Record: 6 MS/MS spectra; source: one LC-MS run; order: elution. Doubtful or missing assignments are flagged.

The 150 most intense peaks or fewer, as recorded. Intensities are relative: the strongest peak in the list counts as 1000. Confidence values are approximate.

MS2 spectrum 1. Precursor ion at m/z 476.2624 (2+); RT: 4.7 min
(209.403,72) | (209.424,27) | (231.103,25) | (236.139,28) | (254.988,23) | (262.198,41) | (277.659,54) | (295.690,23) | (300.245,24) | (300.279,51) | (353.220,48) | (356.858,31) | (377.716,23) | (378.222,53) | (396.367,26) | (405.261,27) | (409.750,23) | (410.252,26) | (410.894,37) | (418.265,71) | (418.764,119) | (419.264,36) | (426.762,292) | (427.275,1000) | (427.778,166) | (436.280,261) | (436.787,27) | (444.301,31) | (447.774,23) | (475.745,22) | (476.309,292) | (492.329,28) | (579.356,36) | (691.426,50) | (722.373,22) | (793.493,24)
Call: R[+6.0201]VS[+79.9663]LTQR[+6.0201]
Confidence in the match: 30%
Other candidates: none of these (70%)
Neutral mass: 950.510 Da
Interpreted peaks:
p-H3PO4++	427.275
p-H3PO4++ 13C	427.778
y6-H3PO4	691.426
b2	262.198
b4-H3PO4	444.301
y3	410.252

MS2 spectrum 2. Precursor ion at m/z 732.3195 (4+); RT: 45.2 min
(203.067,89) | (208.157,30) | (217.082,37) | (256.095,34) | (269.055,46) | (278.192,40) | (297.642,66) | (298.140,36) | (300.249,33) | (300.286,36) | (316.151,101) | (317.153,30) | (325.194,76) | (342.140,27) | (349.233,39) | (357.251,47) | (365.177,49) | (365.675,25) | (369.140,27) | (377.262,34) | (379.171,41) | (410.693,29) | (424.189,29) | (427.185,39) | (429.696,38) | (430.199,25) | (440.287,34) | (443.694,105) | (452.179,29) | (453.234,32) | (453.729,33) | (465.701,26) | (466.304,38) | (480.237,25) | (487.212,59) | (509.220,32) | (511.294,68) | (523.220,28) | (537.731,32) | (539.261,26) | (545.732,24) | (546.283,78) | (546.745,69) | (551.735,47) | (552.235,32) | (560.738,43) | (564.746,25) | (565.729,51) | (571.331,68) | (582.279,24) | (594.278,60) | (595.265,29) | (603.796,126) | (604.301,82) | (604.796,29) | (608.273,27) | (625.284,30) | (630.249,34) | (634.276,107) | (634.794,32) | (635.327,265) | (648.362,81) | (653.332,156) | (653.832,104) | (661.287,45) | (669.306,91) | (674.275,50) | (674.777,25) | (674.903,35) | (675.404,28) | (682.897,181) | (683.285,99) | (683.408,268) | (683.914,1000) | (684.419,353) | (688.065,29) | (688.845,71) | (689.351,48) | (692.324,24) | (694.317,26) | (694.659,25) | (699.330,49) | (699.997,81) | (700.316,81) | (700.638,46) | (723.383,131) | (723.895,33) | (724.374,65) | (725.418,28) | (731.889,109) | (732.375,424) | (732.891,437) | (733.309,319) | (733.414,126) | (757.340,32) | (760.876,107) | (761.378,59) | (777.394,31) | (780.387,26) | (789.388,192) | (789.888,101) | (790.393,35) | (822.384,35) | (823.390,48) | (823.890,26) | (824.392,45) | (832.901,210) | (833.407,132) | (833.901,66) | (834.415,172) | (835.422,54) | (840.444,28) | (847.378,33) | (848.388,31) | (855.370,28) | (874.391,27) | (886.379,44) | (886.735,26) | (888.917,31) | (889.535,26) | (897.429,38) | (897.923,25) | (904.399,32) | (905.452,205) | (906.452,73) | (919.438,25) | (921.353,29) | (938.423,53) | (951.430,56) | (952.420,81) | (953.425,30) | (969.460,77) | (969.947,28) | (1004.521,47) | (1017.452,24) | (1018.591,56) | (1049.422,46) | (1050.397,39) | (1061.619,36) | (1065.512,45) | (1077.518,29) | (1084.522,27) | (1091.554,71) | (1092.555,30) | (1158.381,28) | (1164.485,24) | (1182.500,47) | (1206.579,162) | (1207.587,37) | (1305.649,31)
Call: TS[+79.9663]PADHGGSVGSESGGSAVDSVAGEHSVSGR[+6.0201]
Confidence in the match: 75%
Other candidates: TSPADHGGS[+79.9663]VGSESGGSAVDSVAGEHSVSGR[+6.0201] (10%); T[+79.9663]SPADHGGSVGSESGGSAVDSVAGEHSVSGR[+6.0201] (10%)
The doubt is over which residue is modified.
Neutral mass: 2925.249 Da
Interpreted peaks (best match):
y18++	832.901
y9	905.452
y17++	789.388
y8	834.415
y12	1206.579
y13++	653.332
y18++ 13C	833.407
y12++	603.796
y16++	760.876
y13++ 13C	653.832
y17++ 13C	789.888
b16-H3PO4++	683.285
y12++ 13C	604.301
y6	648.362
y11++	546.283
y21++	969.460
y3	325.194
y9 13C	906.452
y11	1091.554
y14++	688.845
y5	511.294
y18++ 13C2	833.901
y16++ 13C	761.378
y8 13C	835.422
y14++ 13C	689.351
y10	1004.521
b2	269.055
y19++	897.429
y12 13C	1207.587
y17++ 13C2	790.393
y9++	453.234
y13	1305.649
y7	777.394
y19-NH3++	888.917
y11 13C	1092.555
y17-H2O++	780.387
y29+++	886.735
y19++ 13C	897.923
b13-H3PO4	1164.485

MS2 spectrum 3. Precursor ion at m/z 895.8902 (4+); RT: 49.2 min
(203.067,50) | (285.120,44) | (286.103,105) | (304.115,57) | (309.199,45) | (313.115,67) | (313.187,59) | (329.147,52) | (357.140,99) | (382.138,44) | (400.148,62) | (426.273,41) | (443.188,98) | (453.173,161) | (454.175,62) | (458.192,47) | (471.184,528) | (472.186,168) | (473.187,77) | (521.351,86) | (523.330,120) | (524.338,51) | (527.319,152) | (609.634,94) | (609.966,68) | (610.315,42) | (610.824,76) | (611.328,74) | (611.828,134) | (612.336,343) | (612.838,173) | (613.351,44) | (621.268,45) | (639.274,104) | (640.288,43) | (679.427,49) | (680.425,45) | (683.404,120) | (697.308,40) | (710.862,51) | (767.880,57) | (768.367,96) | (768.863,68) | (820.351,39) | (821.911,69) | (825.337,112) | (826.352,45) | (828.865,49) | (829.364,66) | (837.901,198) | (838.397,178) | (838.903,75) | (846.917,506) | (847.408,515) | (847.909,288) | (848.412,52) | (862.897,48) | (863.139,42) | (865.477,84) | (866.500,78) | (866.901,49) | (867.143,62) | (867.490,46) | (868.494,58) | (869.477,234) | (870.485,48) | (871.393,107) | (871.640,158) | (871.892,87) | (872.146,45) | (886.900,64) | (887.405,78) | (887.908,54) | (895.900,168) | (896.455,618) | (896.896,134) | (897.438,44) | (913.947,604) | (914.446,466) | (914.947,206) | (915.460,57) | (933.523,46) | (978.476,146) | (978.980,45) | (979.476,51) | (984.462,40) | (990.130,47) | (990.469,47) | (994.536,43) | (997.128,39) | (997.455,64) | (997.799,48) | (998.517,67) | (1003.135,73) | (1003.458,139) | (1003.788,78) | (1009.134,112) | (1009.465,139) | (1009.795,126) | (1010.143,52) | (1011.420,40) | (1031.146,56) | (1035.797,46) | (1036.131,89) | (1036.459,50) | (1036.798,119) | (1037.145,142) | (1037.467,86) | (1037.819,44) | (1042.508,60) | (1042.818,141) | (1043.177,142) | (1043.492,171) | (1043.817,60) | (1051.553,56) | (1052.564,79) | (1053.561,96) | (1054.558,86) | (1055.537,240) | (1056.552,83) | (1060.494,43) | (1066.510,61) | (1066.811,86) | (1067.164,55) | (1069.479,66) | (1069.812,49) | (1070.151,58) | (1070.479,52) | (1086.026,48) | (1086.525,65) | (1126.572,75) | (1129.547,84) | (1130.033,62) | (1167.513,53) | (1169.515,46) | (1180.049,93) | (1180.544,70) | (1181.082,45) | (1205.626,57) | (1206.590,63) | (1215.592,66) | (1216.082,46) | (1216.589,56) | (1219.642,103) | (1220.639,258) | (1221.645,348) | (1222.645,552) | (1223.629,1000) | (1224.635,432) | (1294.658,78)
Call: SDTATGGES[+79.9663]AGHATSSQEPSGC[+57.0215]SDQR[+6.0201]PAEDLNIR[+6.0201]
Confidence in the match: 50%
Other candidates: SDTAT[+79.9663]GGESAGHATSSQEPSGC[+57.0215]SDQR[+6.0201]PAEDLNIR[+6.0201] (20%); SDTATGGESAGHATS[+79.9663]SQEPSGC[+57.0215]SDQR[+6.0201]PAEDLNIR[+6.0201] (5%); SDTATGGESAGHAT[+79.9663]SSQEPSGC[+57.0215]SDQR[+6.0201]PAEDLNIR[+6.0201] (5%); none of these (20%)
The doubt is over which residue is modified.
Neutral mass: 3579.532 Da
Interpreted peaks (best match):
y16++	913.947
y16++ 13C	914.446
y10++	612.336
y16++ 13C2	914.947
y10++ 13C	612.838
p++++	895.900
p-H3PO4++++ 13C	871.640
y17++	978.476
y29+++ 13C3	1036.798
p-H3PO4++++	871.393
b3-H2O	286.103
b4-H2O	357.140
y16+++	609.634
y21++	1180.049
y29+++ 13C	1036.131
p-H3PO4++++ 13C2	871.892
y4	521.351
y20++	1129.547
y21++ 13C	1180.544
y14++	821.911
y16+++ 13C	609.966
y30+++	1069.479
y22++	1215.592
y19++ 13C	1086.525
y22-H2O++	1206.590
y18++	1042.508
y30+++ 13C2	1070.151
b3	304.115
y30+++ 13C3	1070.479
y17++ 13C2	979.476
b2	203.067
y29+++ 13C2	1036.459
y30+++ 13C	1069.812
y19++	1086.026
b5-H2O	458.192
y29+++	1035.797
y8	933.523
p-H3PO4++++ 13C3	872.146
y17++ 13C	978.980

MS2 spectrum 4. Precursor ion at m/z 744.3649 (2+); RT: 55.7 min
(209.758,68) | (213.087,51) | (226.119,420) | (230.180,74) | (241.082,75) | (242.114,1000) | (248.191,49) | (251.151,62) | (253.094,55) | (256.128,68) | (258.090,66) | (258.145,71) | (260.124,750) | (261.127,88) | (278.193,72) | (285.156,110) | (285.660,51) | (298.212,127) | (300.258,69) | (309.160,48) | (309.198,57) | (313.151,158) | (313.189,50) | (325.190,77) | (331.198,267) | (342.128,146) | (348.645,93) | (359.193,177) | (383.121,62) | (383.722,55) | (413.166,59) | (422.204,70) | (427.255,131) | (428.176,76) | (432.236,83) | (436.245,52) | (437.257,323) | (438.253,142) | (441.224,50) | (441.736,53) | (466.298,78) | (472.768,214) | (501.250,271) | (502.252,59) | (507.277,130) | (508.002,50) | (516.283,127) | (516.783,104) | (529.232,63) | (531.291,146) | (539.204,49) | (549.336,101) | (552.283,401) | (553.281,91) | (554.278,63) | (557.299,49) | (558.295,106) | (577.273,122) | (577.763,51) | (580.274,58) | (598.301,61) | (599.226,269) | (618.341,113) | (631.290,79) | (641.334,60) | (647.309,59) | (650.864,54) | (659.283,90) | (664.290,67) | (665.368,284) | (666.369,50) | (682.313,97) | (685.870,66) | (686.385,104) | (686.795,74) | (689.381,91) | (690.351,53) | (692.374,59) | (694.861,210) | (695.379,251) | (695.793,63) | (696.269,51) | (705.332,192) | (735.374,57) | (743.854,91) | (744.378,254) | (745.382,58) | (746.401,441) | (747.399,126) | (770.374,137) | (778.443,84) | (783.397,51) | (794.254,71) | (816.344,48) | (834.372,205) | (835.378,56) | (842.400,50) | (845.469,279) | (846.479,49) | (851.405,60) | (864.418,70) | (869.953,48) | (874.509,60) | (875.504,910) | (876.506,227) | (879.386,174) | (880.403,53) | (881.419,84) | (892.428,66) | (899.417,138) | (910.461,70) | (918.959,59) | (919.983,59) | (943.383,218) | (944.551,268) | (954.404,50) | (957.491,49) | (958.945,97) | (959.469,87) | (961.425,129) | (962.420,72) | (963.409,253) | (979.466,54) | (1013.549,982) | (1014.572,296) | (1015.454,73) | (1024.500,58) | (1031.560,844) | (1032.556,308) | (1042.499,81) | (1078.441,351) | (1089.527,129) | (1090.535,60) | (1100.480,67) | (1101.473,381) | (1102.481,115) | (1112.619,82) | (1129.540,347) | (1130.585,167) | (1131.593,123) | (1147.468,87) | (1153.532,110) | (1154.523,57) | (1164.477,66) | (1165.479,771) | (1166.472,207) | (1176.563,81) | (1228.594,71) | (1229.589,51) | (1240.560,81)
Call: TSAVSS[+79.9663]PLLDQQR[+6.0201]
Confidence in the match: 99%
Other candidates: none in contention
Precursor error: +1.9 ppm; Matched intensity: 33%; Neutral mass: 1486.715 Da; Order not shown by the fragments: T1-A3, P7-L8, Q12-R13
Interpreted peaks:
b3-H2O	242.114
y7	875.504
y9-H3PO4	1031.560
b3	260.124
y4	552.283
y9	1129.540
y3	437.257
y9-H3PO4 13C	1032.556
y5	665.368
a4	331.198
p-H3PO4++	695.379
y7 13C	876.506
y8-H3PO4++	472.768
b4	359.193
y7++	438.253
y9-H3PO4++	516.283
y9-H3PO4++ 13C	516.783
y4 13C	553.281
b3 13C	261.127
y8	1042.499
y10	1228.594
int SAV	258.145
y8-H2O	1024.500
y2	309.198
y10 13C	1229.589
y5 13C	666.369

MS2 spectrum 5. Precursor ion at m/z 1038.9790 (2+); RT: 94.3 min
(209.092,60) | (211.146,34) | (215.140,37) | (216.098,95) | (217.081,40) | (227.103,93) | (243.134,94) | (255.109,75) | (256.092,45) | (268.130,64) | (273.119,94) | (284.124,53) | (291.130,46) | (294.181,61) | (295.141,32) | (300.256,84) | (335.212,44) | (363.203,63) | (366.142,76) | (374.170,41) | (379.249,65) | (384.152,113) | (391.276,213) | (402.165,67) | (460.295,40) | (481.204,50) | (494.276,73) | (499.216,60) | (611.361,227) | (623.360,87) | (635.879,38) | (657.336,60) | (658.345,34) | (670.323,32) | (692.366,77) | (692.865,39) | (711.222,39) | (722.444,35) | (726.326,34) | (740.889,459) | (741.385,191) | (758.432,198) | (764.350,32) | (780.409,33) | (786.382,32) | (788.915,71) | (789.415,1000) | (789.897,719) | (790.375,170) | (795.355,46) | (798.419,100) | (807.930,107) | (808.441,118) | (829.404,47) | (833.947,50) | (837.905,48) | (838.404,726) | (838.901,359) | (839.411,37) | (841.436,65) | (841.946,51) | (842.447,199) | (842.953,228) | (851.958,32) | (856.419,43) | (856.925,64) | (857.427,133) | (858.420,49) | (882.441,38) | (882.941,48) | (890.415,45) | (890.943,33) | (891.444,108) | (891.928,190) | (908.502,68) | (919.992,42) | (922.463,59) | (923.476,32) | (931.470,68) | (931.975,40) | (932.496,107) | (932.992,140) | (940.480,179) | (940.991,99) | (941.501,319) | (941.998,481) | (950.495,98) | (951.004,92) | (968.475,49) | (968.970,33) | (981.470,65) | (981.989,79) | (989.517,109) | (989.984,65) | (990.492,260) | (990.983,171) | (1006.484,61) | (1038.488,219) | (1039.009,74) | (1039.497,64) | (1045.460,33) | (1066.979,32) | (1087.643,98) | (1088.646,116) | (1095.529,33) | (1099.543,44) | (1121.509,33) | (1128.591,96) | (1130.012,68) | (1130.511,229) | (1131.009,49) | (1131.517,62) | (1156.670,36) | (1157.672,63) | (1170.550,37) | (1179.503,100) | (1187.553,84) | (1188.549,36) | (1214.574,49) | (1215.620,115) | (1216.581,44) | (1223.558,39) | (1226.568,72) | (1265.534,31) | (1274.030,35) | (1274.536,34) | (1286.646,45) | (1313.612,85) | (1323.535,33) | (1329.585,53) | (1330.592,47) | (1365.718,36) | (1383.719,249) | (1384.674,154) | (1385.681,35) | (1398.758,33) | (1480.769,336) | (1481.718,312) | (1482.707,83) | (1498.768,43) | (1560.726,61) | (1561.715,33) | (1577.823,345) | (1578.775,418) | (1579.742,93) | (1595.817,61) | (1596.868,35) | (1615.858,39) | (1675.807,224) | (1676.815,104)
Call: EGSQPPPASGYWVYS[+79.9663]PIR[+6.0201]
Confidence in the match: 99%
Other candidates: none in contention
Precursor error: -0.7 ppm; Matched intensity: 42%; Neutral mass: 2075.943 Da; Order not shown by the fragments: E1-Q4, P7-A8, G10-Y11, W12-S15, P16-R18
Interpreted peaks:
y14-H3PO4++	789.415
y14++	838.404
y13-H3PO4++	740.889
y13	1578.775
y14++ 13C	838.901
y14-H3PO4	1577.823
y13-H3PO4	1480.769
y12	1481.718
y12-H3PO4	1383.719
y14	1675.807
y3	391.276
y13-H3PO4++ 13C	741.385
y10-H3PO4	1215.620
b4-H2O	384.152
y14 13C	1676.815
y9-H3PO4	1128.591
int SQ	216.098
int GSQ	273.119
y5-H3PO4	623.360
y10	1313.612
y12-H3PO4++	692.366
int GSQ-H2O	255.109
y9	1226.568
y7-H3PO4	908.502
b4	402.165
p-H3PO4++	989.984
int PPPA	363.203
y13-H2O	1560.726
y7	1006.484
b5	499.216
b5-H2O	481.204
y14-H2O++	829.404
y11-H3PO4	1286.646
b3-H2O	256.092
b10-H2O	890.415
a4	374.170
y4-H3PO4	460.295
y12-H3PO4++ 13C	692.865
y6-H3PO4	722.444
int PI	211.146
b8	764.350

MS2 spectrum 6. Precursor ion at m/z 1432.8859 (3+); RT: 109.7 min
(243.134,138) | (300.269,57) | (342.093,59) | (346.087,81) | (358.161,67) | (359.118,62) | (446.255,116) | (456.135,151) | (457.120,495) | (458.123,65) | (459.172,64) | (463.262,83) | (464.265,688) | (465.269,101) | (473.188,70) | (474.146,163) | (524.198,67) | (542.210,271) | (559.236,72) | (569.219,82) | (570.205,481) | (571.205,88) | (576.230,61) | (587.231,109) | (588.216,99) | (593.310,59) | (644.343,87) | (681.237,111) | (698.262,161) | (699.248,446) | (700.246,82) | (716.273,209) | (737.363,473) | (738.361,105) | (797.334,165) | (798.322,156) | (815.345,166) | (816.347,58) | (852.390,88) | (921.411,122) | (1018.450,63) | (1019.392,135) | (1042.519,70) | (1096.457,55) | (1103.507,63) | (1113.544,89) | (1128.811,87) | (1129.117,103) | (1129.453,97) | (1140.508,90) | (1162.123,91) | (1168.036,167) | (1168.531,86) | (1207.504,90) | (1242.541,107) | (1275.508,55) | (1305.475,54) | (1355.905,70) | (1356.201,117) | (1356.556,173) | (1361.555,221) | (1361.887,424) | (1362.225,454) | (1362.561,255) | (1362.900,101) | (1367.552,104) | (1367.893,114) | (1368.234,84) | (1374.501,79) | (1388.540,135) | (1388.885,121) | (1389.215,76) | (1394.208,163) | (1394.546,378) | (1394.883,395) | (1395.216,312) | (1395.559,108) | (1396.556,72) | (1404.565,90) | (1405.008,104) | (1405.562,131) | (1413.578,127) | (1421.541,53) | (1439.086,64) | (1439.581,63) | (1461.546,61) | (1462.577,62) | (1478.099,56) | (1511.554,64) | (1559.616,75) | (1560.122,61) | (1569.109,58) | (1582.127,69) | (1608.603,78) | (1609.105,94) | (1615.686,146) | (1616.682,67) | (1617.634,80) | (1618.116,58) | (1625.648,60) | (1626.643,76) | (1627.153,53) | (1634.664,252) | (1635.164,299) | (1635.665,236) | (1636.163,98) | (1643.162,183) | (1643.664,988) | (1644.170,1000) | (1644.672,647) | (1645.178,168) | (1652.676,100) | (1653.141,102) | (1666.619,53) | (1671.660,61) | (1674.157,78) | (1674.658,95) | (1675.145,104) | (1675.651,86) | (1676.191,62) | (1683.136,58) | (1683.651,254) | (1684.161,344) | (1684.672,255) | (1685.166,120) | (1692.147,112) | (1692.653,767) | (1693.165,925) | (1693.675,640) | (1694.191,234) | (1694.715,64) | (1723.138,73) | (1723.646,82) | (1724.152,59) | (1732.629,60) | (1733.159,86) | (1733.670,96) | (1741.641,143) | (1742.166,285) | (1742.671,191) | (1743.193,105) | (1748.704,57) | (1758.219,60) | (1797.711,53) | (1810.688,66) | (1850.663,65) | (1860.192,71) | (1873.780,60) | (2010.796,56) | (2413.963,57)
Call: QDDDLEVPAYEDIFR[+6.0201]DEEEDEEHS[+79.9663]GNDS[+79.9663]DGSEPSEK[+4.0251]
Confidence in the match: 90%
Other candidates: none in contention
Precursor error: +2.3 ppm; Matched intensity: 41%; Neutral mass: 4295.636 Da; Order not shown by the fragments: Q1-D3, P8-E11, D12-S24, G25-N26, G30-S31, P33-K36
Interpreted peaks:
y29-H3PO4++ 13C	1693.165
y29-H3PO4++	1692.653
y4	464.265
y29-H3PO4++ 13C2	1693.675
b4-NH3	457.120
b5-NH3	570.205
y7	737.363
b6-NH3	699.248
b6	716.273
b7	815.345
b7-H2O	797.334
b4	474.146
b6-H2O	698.262
b7-NH3	798.322
b4-H2O	456.135
y29++	1741.641
int LE	243.134
y9	1019.392
y9-H3PO4	921.411
y4-H2O	446.255
b5	587.231
y7 13C	738.361
b28-H3PO4++ 13C2	1675.145
y4 13C	465.269
y29-NH3++ 13C	1733.670
b28-H3PO4++ 13C	1674.658
y27-H3PO4++ 13C	1609.105
b23-NH3++	1404.565
y12-H3PO4	1207.504
b5-NH3 13C	571.205
y8	852.390
b28-H3PO4++ 13C3	1675.651
y29-NH3++	1733.159
b5-H2O	569.219
b6-NH3 13C	700.246
b28++ 13C	1723.646
int DDD	346.087
y13-H3PO4	1374.501
b28-H3PO4++	1674.157
y27-H3PO4++	1608.603
b28++	1723.138
a5	559.236
int DDLE	473.188
b26++	1582.127
int DLE	358.161
b4-NH3 13C	458.123
int DDDL	459.172
y25++	1511.554
b3	359.118
y25-H3PO4++	1462.577
int PAYED	576.230
y29-H2O++	1732.629
y5	593.310
b3-NH3	342.093
b28++ 13C2	1724.152
b7 13C	816.347
y12	1305.475

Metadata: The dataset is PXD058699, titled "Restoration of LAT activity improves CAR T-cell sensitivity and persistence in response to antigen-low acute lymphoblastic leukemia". Sample source (organism): Homo sapiens. Sample details: strain: Jurkat (CD22BBz CAR clone) co-incubated with NALM6; material: cells; time: 15 min co-incubation; extract: phosphopeptides (TiO2 and Fe-NTA enrichment); fraction: high pH fraction 5. Enzyme: trypsin. These are HCD spectra acquired on Q Exactive HF-X.